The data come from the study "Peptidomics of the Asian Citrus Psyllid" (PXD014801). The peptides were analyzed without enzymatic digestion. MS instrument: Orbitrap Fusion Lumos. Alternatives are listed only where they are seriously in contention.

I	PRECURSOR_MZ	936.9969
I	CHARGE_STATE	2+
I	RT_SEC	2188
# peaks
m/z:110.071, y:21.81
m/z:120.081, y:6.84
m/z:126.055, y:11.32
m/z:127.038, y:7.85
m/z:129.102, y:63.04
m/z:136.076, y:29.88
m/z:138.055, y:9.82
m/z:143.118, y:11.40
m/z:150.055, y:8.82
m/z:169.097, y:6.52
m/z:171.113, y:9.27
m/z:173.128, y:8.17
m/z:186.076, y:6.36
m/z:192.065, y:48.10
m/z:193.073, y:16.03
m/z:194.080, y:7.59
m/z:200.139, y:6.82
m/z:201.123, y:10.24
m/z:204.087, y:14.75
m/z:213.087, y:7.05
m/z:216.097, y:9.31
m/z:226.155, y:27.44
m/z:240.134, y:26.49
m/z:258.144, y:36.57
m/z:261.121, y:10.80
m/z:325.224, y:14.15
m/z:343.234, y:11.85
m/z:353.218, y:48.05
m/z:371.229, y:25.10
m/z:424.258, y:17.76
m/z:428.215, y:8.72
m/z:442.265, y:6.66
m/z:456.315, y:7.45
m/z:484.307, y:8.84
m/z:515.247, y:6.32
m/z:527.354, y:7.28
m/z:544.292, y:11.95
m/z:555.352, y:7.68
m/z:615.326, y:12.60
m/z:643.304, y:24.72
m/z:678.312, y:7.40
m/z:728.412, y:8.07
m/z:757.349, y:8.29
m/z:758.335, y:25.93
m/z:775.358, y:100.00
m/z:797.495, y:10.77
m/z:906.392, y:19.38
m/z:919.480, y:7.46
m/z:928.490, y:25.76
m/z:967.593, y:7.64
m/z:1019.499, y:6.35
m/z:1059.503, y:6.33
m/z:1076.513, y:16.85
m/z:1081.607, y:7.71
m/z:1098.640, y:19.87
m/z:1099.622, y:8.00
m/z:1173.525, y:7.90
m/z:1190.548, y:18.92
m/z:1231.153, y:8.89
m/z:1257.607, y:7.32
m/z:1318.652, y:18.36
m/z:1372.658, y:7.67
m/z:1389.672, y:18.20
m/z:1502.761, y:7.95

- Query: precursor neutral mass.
  1871.979 Da, found by subtracting 1.00728 from the m/z and multiplying the difference by 2.

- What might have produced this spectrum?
  GLSILAKNGLMPKSDSQN (confidence 99%)

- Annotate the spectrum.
  775.358 y7
353.218 b4-H2O
258.144 b3
226.155 int(PK)
240.134 b3-H2O
758.335 y7-NH3
928.490 p-NH3 2+
371.229 b4
643.304 int(PKSDSQ)
1098.640 b11
906.392 y8
1190.548 y11
1318.652 y12
1389.672 y13
1076.513 y10
343.234 a4
143.118 a2
261.121 y2
797.495 b8
201.123 int(LS)
216.097 int(SQ)
171.113 b2
484.307 b5
428.215 int(PKSD)
757.349 y7-H2O
173.128 int(LS-CO)
1502.761 y14
1173.525 y11-NH3
1081.607 b11-NH3
555.352 b6
1372.658 y13-NH3
967.593 b10
456.315 a5
678.312 y6
527.354 a6
200.139 int(AK)
1019.499 y9
515.247 int(PKSDS)

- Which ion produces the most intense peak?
  The ion at m/z 775.358 is y7, corresponding to the last 7 residues (PKSDSQN), charge 1+.

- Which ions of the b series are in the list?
  b2, b3, b4, b5, b6, b8, b10 and b11.